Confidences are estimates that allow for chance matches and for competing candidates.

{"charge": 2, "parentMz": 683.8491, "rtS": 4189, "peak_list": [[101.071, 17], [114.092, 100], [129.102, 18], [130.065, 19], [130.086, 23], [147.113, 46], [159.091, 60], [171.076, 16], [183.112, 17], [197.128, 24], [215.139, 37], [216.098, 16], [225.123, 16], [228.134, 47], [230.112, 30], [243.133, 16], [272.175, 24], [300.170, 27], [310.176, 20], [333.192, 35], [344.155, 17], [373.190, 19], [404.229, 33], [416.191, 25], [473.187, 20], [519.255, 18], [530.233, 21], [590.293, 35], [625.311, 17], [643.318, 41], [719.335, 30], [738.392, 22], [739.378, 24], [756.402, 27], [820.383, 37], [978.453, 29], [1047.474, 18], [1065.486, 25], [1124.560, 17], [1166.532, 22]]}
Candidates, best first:
  (ac)-VTDDLVC(cam)LVYK - 40%
Fragment annotation: a1 = 114.092; y1-H2O = 129.102; y1-NH3 = 130.086; y1 = 147.113; a2 = 215.139; b2-H2O = 225.123; b2 = 243.133; y2 = 310.176; int LVC(cam) = 373.190; b4 = 473.187; y9 = 1124.560

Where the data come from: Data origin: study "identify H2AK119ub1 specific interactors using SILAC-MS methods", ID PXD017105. Material from Homo sapiens was analysed. Experimental condition: strain: HEK293T; material: nuclear extract pull-down; extract: mononucleosome pull-down, in-gel digest; bait: H2AK119ub1 mononucleosome and unmodified H2A mononucleosome mixed. Proteins were cut into peptides with trypsin. Fragmentation by HCD; spectra measured on Q Exactive.